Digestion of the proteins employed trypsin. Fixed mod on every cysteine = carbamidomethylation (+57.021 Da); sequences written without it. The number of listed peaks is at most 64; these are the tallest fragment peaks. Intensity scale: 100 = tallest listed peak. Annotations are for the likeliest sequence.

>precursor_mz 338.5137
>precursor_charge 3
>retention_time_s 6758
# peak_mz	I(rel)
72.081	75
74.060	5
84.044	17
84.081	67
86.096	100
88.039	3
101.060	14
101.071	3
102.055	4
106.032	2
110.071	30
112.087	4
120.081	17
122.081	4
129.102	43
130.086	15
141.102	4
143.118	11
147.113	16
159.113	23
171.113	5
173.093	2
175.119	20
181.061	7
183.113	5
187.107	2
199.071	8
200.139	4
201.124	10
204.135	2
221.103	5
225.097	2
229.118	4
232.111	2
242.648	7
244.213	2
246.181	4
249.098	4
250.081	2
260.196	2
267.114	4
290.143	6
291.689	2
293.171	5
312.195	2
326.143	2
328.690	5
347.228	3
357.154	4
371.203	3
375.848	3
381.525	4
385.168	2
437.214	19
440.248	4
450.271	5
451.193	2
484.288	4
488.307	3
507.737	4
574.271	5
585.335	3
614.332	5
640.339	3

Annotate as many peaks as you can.
| m/z | ion |
|---|---|
| 147.113 | y1 +K |
| 74.060 | y1^2 |
| 260.196 | y2 +L |
| 347.228 | y3 +S |
| 484.288 | y4 +H |
| 242.648 | y4^2 |
| 585.335 | y5 +T |
| 293.171 | y5^2 |
| 328.690 | y6^2 +A |
| 129.102 | y1-H2O |
| 130.086 | y1-NH3 |
| 102.055 | a1 |
| 326.143 | int(THS) |
| 84.044 | immonium E-H2O |
| 84.081 | immonium K-NH3 |
| 86.096 | immonium L/I |
| 88.039 | immonium D |
| 110.071 | immonium H |

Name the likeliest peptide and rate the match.
EDLATHSLK
Reliability: very high

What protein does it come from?
tRNA-specific 2-thiouridylase MnmA (mnmA, O25893, Helicobacter pylori), residues 265 to 273.

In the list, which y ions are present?
y1, y2, y3, y4, y5 and y6.